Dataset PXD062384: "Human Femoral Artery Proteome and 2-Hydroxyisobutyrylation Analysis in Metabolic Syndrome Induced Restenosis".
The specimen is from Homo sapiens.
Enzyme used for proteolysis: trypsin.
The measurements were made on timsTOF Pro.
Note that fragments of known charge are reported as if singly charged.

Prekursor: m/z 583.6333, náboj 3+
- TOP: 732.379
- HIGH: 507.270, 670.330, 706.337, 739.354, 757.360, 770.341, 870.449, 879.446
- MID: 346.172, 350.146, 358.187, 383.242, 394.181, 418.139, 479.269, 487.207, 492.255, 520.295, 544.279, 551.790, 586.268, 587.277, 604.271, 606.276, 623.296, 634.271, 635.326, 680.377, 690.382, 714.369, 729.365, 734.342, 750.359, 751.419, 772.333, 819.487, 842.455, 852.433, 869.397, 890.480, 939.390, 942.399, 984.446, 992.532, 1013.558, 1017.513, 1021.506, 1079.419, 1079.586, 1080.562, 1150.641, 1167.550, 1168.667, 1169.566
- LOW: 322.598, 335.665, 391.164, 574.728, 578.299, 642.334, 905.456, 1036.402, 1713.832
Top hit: HQGALYSLFPDHHVK
Conf.: secure, 99%
Modifications: none | Theoretical neutral mass: 1747.8794 Da | Mass error: -0.8 ppm | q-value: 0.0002 | Source protein: Regucalcin (RGN, Q15493) | Organism: Homo sapiens | Stretches of unproven order: H1-A4, H13-K15
Ions assigned:
732.38 y6
879.45 y7
870.45 b8
757.36 b7
507.27 b5
739.35 b7-H2O
670.33 b6
487.21 internal PDHH
842.46 a8
852.43 b8-H2O
383.24 y3
520.30 y4
714.37 y6-H2O
635.33 y5
394.18 b4
1017.51 b9
729.37 a7
586.27 internal PDHHV
358.19 y6-NH3++
992.53 y8
479.27 a5
350.15 internal PDH
642.33 a6
335.67 b6++